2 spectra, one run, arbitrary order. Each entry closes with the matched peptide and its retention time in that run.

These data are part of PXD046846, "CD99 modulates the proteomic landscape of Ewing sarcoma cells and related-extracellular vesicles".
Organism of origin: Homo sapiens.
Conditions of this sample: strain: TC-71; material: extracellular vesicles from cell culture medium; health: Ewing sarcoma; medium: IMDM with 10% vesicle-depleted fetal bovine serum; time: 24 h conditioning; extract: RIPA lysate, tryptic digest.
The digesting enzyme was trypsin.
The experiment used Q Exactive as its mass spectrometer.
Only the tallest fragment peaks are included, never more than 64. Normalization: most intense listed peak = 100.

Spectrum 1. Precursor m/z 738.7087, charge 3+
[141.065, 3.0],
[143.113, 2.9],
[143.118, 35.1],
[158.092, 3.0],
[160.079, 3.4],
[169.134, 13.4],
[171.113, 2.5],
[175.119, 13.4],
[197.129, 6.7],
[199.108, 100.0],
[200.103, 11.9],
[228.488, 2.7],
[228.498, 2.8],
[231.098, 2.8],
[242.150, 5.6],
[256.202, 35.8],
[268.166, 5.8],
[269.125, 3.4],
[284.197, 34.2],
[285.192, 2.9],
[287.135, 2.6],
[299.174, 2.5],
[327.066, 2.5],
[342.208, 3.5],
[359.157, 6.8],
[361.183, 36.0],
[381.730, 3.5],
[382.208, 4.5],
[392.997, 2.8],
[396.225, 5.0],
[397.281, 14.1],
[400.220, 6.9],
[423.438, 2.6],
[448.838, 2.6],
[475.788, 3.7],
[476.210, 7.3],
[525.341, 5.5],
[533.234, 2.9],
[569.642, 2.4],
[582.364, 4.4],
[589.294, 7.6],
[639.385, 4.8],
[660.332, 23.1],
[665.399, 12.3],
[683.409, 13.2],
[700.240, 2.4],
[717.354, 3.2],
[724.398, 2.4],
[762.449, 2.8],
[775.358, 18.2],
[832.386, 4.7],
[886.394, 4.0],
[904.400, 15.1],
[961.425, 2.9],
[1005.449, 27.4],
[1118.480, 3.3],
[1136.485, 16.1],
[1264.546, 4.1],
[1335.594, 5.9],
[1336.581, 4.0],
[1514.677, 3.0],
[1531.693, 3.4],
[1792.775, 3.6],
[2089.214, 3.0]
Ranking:
1. [Carbamidomethyl]-ILLQGTPVAQMTEDAIDGER (confidence 90%)
Interpreted peaks: 175.119: y1 | 361.183: y3 | 476.210: y4 | 589.294: y5 | 660.332: y6 | 775.358: y7 | 904.400: y8 | 1005.449: y9 | 1136.485: y10 | 1264.546: y11 | 1335.594: y12 | 1531.693: y14 | 171.113: b1 | 284.197: b2 | 397.281: b3 | 525.341: b4 | 582.364: b5 | 683.409: b6 | 158.092: y1-NH3 | 287.135: y2-NH3 | 886.394: y8-H2O | 1118.480: y10-H2O | 1514.677: y14-NH3 | 665.399: b6-H2O | 762.449: b7-H2O | 143.118: a1 | 256.202: a2 | 169.134: internal PV-CO | 197.129: internal PV | 199.108: internal TP | 200.103: internal AQ | 231.098: internal TE | 242.150: internal LQ | 268.166: internal PVA | 299.174: internal LQG | 396.225: internal PVAQ | 400.220: internal LQGT
RT (min): 44.4

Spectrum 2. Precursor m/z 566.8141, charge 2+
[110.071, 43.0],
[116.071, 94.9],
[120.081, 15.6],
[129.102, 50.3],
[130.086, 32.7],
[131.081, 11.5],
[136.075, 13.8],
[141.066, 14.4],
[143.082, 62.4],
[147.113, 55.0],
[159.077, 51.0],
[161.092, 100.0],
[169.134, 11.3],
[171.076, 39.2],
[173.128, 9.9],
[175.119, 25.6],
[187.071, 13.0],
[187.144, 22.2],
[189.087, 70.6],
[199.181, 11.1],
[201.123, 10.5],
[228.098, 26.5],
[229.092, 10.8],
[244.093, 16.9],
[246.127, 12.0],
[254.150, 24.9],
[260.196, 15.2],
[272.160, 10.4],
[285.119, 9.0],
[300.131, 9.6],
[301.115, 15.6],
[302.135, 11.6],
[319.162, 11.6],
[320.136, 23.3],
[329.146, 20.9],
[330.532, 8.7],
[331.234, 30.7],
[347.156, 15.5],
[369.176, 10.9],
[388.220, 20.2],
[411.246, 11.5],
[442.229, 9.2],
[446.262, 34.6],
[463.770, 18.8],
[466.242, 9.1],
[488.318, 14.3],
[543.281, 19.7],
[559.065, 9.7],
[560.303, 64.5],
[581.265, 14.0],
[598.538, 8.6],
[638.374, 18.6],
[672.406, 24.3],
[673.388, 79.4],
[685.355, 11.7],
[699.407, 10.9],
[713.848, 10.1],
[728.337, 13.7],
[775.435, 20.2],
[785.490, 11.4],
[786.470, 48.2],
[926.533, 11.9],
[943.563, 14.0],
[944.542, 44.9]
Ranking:
1. STGTLLNN[Deamidated]AIK (confidence 98%)
Interpreted peaks: 147.113: y1 | 260.196: y2 | 331.234: y3 | 446.262: y4 | 560.303: y5 | 673.388: y6 | 786.470: y7 | 944.542: y9 | 189.087: b2 | 347.156: b4 | 129.102: y1-H2O | 130.086: y1-NH3 | 543.281: y5-NH3 | 926.533: y9-H2O | 463.770: y9-H2O++ | 171.076: b2-H2O | 228.098: b3-H2O | 329.146: b4-H2O | 442.229: b5-H2O | 161.092: a2 | 319.162: a4 | 131.081: internal TG-CO | 141.066: internal TG-H2O | 159.077: internal TG | 187.071: internal N[Deamidated]A | 254.150: internal GTL-H2O | 272.160: internal GTL | 301.115: internal NN[Deamidated]A
RT (min): 24.3